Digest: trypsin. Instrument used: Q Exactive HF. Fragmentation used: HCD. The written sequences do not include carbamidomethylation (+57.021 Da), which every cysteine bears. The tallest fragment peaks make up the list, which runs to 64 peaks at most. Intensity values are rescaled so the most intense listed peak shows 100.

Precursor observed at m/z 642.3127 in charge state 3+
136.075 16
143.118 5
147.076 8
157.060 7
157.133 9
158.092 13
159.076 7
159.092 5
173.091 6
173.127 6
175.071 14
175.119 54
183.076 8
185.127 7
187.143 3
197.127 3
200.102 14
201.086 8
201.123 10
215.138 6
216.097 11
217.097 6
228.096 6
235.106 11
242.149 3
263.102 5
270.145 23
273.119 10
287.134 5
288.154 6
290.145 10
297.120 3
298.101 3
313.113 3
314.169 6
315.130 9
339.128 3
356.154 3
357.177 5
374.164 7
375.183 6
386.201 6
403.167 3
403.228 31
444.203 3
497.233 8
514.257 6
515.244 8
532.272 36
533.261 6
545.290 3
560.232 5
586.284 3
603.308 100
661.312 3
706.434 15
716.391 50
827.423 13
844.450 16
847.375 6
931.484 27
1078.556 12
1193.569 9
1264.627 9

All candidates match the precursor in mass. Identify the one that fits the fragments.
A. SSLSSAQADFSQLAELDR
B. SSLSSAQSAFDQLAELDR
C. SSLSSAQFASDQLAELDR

Option A: SSLSSAQADFSQLAELDR.

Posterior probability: 0.99
Matched peaks:
ion	m/z
y_1 +R	175.119
y_2 +D	290.145
y_3 +L	403.228
y_4 +E	532.272
y_5 +A	603.308
y_6 +L	716.391
y_7 +Q	844.450
y_8 +S	931.484
y_9 +F	1078.556
y_10 +D	1193.569
y_11 +A	1264.627
b_2 +SS	175.071
b_3 +L	288.154
b_4 +S	375.183
b_6 +SA	533.261
b_7 +Q	661.312
b_9 +AD	847.375
y_1-17	158.092
y_2-17	273.119
y_3-17	386.201
y_4-18	514.257
y_5-17	586.284
y_7-17	827.423
b_2-18	157.060
b_3-18	270.145
b_4-18	357.177
b_5-18	444.203
b_6-18	515.244
a_2	147.076
int LA-28	157.133
int SA	159.076
int AE-28	173.091
int SL-28	173.127
int AE-18	183.076
int LA	185.127
int AQ	200.102
int AE	201.086
int SL	201.123
int SQ	216.097
int FS-18	217.097
int FS	235.106
int QL	242.149
int DF	263.102
int SAQ	287.134
int LAE	314.169
int QAD	315.130
int SSAQ	374.164